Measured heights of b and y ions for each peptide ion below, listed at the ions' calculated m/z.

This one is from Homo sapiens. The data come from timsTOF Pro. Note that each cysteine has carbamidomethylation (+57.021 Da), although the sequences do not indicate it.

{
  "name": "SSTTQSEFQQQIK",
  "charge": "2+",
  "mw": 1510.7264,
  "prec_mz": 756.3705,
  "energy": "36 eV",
  "ions": [[260.197,47,"y2"],[276.119,37,"b3"],[377.167,24,"b4"],[388.255,38,"y3"],[505.225,31,"b5"],[516.314,36,"y4"],[592.257,22,"b6"],[644.373,41,"y5"],[721.300,100,"b7"],[791.441,33,"y6"],[920.484,31,"y7"],[1007.516,43,"y8"],[1124.485,21,"b10"],[1135.574,25,"y9"],[1236.622,13,"y10"],[1252.544,38,"b11"]]
}

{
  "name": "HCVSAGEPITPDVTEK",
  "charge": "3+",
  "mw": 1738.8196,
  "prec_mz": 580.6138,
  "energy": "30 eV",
  "ions": [[555.234,71,"b5"],[612.256,60,"b6"],[688.351,87,"y6"],[741.298,83,"b7"],[789.399,100,"y7"]]
}

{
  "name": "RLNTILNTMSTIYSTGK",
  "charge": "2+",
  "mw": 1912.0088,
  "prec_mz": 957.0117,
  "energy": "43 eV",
  "ions": [[384.235,97,"b3"],[555.277,68,"y5"],[711.451,71,"b6"],[825.494,40,"b7"],[926.542,100,"b8"],[987.482,91,"y9"]]
}

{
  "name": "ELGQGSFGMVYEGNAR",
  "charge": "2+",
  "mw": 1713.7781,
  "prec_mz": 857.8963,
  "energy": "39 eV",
  "ions": [[417.220,57,"y4"],[485.235,66,"b5"],[546.263,47,"y5"],[572.267,53,"b6"],[709.326,26,"y6"],[719.336,50,"b7"],[776.357,31,"b8"],[808.395,59,"y7"],[939.435,26,"y8"],[996.457,50,"y9"],[1006.466,38,"b10"],[1143.525,47,"y10"],[1169.530,62,"b11"],[1230.557,100,"y11"],[1287.579,69,"y12"],[1472.659,30,"y14"]]
}

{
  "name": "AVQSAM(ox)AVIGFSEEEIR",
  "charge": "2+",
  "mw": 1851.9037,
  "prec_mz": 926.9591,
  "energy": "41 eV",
  "ions": [[299.171,77,"b3"],[417.246,97,"y3"],[457.241,34,"b5"],[604.276,65,"b6"],[675.313,52,"b7"],[675.331,52,"y5"],[762.363,81,"y6"],[774.381,50,"b8"],[887.466,90,"b9"],[909.431,67,"y7"],[966.453,48,"y8"],[1079.537,100,"y9"],[1178.587,60,"b12"],[1178.605,50,"y10"],[1249.642,59,"y11"],[1396.678,50,"y12"],[1467.715,21,"y13"]]
}

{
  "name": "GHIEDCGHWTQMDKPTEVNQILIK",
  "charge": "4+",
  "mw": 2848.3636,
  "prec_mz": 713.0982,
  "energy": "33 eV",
  "ions": [[260.197,57,"y2"],[308.172,55,"b3"],[373.281,30,"y3"],[453.680,48,"b8^2"],[546.719,61,"b9^2"],[577.843,67,"y10^2"],[614.424,37,"y5"],[641.890,60,"y11^2"],[661.273,50,"b11^2"],[712.272,34,"b6"],[726.793,37,"b12^2"],[728.466,28,"y6"],[764.924,4,"y13^2"],[769.293,27,"b7"],[827.535,45,"y7"],[828.953,100,"y14^2"],[879.477,47,"y15^2"],[906.352,78,"b8"],[956.578,26,"y8"],[972.517,55,"y16^2"],[1057.625,4,"y9"],[1154.678,28,"y10"],[1239.052,45,"b21^2"]]
}

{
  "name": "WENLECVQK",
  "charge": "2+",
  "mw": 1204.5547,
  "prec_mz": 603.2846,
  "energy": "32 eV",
  "ions": [[316.129,33,"b2"],[534.270,40,"y4"],[663.313,100,"y5"],[672.299,37,"b5"],[776.397,23,"y6"],[890.440,24,"y7"],[1019.483,4,"y8"]]
}

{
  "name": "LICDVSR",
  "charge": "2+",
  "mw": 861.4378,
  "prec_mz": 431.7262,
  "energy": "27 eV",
  "ions": [[262.151,17,"y2"],[361.219,31,"y3"],[476.246,42,"y4"],[636.277,100,"y5"],[749.361,26,"y6"]]
}

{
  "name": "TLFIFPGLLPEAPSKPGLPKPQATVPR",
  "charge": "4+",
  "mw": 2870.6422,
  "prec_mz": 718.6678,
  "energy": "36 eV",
  "ions": [[362.207,70,"b3"],[475.292,66,"b4"],[543.325,100,"y5"],[768.436,86,"y7"],[786.965,53,"y15^2"],[889.518,42,"b8"],[935.531,52,"y18^2"],[993.584,10,"y9"]]
}